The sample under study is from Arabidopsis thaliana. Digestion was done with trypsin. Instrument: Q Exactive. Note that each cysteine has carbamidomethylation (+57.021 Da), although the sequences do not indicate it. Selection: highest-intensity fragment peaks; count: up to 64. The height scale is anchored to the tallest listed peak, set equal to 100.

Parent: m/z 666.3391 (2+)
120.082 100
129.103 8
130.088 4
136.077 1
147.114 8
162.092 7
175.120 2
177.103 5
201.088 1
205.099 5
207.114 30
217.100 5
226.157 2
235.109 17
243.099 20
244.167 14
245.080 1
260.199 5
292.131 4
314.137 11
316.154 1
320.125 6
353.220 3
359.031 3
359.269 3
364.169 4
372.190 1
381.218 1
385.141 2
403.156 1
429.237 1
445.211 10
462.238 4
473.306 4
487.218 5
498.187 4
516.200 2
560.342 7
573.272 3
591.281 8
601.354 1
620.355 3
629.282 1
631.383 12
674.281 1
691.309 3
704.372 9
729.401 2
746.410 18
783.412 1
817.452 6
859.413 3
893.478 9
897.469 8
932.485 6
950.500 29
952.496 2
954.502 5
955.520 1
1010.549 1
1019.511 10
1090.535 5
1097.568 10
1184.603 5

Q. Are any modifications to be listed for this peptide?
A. Modifications to report: none.

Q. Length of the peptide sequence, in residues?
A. Peptide length = 12 residues.

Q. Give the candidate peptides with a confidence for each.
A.
1) FSFGFDASNVLK [very high, 99%]

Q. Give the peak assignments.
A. 120.082 -> imm F; 207.114 -> a2; 950.500 -> y9; 746.410 -> y7; 235.109 -> b2; 631.383 -> y6; 1097.568 -> y10; 893.478 -> y8; 147.114 -> y1; 129.103 -> y1-18; 560.342 -> y5; 320.125 -> internal-GFD; 932.485 -> y9-18; 217.100 -> b2-18; 205.099 -> internal-FG; 1184.603 -> y11; 260.199 -> y2; 177.103 -> internal-FG-28; 130.088 -> y1-17; 473.306 -> y4; 364.169 -> b3-18; 292.131 -> internal-SFG; 359.269 -> y3; 372.190 -> internal-ASNV

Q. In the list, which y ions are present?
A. y1, y2, y3, y4, y5, y6, y7, y8, y9, y10 and y11.

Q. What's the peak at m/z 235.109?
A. Ion b2 is the peak at m/z 235.109: the first 2 residues (FS), charge 1+.

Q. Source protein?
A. Serpin-ZX (At1g47710, Q9S7T8), residues 282 to 293; the same sequence is also encoded elsewhere (other genes: 3).

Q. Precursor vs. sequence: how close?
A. Calculated m/z 666.3352 implies an error of +5.9 ppm.